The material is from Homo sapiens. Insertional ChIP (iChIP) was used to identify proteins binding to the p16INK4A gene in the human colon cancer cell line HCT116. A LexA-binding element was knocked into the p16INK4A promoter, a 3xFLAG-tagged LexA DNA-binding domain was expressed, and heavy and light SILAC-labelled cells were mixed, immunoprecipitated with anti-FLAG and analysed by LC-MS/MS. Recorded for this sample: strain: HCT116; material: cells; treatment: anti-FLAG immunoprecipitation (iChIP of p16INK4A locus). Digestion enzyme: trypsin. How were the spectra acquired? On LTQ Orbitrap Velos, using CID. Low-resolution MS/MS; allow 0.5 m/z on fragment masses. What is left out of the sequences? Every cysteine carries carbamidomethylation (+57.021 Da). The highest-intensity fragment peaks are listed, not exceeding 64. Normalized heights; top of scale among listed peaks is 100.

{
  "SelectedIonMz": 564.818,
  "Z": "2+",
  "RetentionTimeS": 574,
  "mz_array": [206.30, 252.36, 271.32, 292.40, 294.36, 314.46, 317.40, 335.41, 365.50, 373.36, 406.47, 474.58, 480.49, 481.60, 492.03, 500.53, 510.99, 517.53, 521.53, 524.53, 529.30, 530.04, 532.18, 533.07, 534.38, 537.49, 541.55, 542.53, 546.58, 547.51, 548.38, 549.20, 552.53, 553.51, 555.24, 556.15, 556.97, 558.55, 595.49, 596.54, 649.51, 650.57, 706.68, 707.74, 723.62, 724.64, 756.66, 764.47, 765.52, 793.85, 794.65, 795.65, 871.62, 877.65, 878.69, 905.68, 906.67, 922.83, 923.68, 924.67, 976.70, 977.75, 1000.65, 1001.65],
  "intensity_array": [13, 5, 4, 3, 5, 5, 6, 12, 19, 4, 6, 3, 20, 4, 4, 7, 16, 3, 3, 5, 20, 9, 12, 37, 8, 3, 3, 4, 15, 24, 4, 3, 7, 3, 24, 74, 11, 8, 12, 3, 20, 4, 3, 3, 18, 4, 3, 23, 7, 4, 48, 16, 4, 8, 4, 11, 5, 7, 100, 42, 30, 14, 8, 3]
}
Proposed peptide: AK(+6.02)EAQDDLVK(+6.02)
Estimated confidence: confident, 99%
Mods: a heavy SILAC label on K2 and a heavy SILAC label on K10 | Chemical formula: C35[13C]12H81N13O18 | Calculated mass: 1127.6225 Da | Explained intensity: 65% | Cleavages seen: 8 of 9 | Protein's organism: Homo sapiens | Neutral mass: 1127.621 Da
Peak identities:
mz,ion
252.36,y2 +VK(+6.02)
365.50,y3 +L
480.49,y4 +D
595.49,y5 +D
723.62,y6 +Q
794.65,y7 +A
923.68,y8 +E
206.30,b2 +AK(+6.02)
335.41,b3 +E
406.47,b4 +A
534.38,b5 +Q
649.51,b6 +D
764.47,b7 +D
877.65,b8 +L
976.70,b9 +V
905.68,y8-H2O
317.40,b3-H2O
517.53,b5-NH3
556.15,p-H2O 2+
481.60,y4 iso1
596.54,y5 iso1
650.57,b6 iso1
724.64,y6 iso1
765.52,b7 iso1
795.65,y7 iso1
878.69,b8 iso1
924.67,y8 iso1
977.75,b9 iso1